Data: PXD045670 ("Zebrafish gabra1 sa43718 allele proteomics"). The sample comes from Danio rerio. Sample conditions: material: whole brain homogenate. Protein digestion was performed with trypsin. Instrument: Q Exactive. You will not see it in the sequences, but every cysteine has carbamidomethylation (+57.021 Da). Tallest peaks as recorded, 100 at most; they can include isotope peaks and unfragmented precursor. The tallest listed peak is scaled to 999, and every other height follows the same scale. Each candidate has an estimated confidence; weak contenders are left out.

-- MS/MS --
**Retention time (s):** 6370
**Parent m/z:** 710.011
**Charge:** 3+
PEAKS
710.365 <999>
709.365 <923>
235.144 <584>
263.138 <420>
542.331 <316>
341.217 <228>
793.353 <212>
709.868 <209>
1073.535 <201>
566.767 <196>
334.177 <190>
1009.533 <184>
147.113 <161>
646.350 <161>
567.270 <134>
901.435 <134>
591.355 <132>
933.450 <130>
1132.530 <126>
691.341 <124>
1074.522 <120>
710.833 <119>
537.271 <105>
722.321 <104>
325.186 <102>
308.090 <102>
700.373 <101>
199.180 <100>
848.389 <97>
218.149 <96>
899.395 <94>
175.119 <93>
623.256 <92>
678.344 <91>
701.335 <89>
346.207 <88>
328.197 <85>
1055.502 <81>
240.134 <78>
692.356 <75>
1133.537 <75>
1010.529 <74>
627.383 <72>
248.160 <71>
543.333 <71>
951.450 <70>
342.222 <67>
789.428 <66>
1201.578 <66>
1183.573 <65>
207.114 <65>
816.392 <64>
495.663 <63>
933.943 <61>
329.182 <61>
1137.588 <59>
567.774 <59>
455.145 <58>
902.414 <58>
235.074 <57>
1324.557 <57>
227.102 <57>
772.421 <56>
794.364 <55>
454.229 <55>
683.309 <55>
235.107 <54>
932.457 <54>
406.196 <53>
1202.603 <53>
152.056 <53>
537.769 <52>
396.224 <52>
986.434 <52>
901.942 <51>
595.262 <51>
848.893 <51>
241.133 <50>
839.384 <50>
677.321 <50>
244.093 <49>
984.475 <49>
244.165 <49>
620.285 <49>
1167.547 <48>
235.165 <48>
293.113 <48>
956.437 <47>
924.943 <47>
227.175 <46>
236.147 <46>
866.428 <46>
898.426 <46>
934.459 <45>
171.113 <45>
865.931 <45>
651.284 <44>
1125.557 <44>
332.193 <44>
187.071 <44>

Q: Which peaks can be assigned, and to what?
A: 147.113 (y_1) | 218.149 (y_2) | 346.207 (y_3) | 542.331 (y_5) | 772.421 (y_7) | 1073.535 (y_10) | 537.271 (y_10(2+)) | 1201.578 (y_12) | 848.389 (y_17(2+)) | 933.450 (y_19(2+)) | 263.138 (b_2) | 334.177 (b_3) | 1055.502 (b_11) | 328.197 (y_3-18) | 329.182 (y_3-17) | 901.435 (y_8-18) | 902.414 (y_8-17) | 1009.533 (y_10-64) | 1137.588 (y_12-64) | 1183.573 (y_12-18) | 816.392 (y_17-64(2+)) | 839.384 (y_17-18(2+)) | 924.943 (y_19-17(2+)) | 235.144 (a_2) | 244.093 (int EGG) | 325.186 (int PVQ) | 396.224 (int PVQA) | 454.229 (int EPVQ) | 236.147 (a_2 isotope) | 537.769 (y_10(2+) isotope) | 543.333 (y_5 isotope) | 848.893 (y_17(2+) isotope) | 933.943 (y_19(2+) isotope) | 1010.529 (y_10-64 isotope)

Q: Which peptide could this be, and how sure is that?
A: VYAVNEGGHGAPGM(ox)TEPVQAK
Reliability: very high

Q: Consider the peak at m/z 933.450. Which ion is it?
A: Peak at m/z 933.450, assigned y_19(2+): the last 19 residues (AVNEGGHGAPGMTEPVQAK), charge 2+.